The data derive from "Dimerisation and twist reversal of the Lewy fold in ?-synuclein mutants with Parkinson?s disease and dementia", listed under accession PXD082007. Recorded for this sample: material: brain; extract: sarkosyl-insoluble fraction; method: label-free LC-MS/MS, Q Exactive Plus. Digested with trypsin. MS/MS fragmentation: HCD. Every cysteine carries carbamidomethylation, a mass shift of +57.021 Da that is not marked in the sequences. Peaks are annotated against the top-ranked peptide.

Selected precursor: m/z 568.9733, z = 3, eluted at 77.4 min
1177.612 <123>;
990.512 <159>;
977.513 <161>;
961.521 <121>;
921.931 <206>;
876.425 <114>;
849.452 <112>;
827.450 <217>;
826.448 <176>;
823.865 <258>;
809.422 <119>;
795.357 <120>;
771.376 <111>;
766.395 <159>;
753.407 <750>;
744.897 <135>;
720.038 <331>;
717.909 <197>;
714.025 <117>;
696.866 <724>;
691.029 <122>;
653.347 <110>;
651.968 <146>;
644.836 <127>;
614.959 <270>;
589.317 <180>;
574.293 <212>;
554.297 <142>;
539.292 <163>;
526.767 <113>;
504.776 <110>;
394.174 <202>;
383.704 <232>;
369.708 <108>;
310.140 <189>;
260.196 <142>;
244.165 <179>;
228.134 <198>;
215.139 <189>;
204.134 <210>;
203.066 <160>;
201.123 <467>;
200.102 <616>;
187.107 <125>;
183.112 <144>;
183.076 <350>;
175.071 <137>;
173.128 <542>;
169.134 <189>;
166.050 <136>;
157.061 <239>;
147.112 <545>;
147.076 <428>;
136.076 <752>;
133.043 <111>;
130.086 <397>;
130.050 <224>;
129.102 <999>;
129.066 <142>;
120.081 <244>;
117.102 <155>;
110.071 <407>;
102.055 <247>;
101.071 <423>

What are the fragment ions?
101.071 imm. Q, 129.102 y1-H2O, 130.086 y1-NH3, 133.043 imm. C(cam), 147.112 y1, 183.076 b2-NH3, 200.102 b2, 394.174 y3, 589.317 y10 2+, 644.836 y11-NH3 2+, 653.347 y11 2+, 696.866 y12 2+, 744.897 y13-NH3 2+, 753.407 y13 2+, 771.376 b14-NH3 2+, 849.452 y7, 977.513 y8

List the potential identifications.
AQLSQTVQSRLVSCK (99%)

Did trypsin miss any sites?
1 skipped, after R10.

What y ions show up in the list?
y1, y3, y7, y8, y10, y11, y12 and y13.

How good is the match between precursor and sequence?
By calculation the m/z is 568.9736, which means an error of -0.5 ppm.

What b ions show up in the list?
b2.